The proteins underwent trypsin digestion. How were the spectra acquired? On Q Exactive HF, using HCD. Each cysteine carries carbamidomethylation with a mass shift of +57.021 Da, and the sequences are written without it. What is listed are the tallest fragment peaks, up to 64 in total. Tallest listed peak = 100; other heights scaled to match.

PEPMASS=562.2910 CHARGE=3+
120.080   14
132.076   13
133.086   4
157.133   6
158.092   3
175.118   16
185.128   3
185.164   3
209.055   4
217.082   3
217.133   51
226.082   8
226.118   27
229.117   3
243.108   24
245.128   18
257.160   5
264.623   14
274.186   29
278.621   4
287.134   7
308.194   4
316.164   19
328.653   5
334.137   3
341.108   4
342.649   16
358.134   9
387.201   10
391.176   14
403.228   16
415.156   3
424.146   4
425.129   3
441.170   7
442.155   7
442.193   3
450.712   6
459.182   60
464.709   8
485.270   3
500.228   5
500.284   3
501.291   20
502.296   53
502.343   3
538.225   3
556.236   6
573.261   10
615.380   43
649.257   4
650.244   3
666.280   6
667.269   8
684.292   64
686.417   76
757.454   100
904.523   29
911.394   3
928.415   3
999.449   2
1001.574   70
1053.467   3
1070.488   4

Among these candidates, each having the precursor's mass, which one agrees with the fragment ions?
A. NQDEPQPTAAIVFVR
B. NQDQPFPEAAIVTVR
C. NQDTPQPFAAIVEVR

Choose C, NQDTPQPFAAIVEVR.

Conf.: almost certain, 99%
Peak identities: y7 at 757.454, y6 at 686.417, y9 at 1001.574, b6 at 684.292, b4 at 459.182, y4 at 502.296, int PF-CO at 217.133, y5 at 615.380, y2 at 274.186, y8 at 904.523, int PQ at 226.118, b2 at 243.108, y9 2+ at 501.291, int PFA at 316.164, int PF at 245.128, y3 at 403.228, y1 at 175.118, Imm-F at 120.080, int PFAA at 387.201, b3 at 358.134, b6-NH3 at 667.269, b2-NH3 at 226.082, b4-H2O at 441.170, b4-NH3 at 442.155, b6-H2O at 666.280, b5 at 556.236, int AI-CO at 157.133, y2-NH3 at 257.160, b10 at 1070.488, y5 2+ at 308.194, b3-NH3 at 341.108, int AI at 185.128, b8 at 928.415, y1-NH3 at 158.092, int PFAAI at 500.284, b5-H2O at 538.225, int VE at 229.117, int DT at 217.082, y4-NH3 at 485.270, int QDTP at 442.193, b10-NH3 at 1053.467, b8-NH3 at 911.394, b9 at 999.449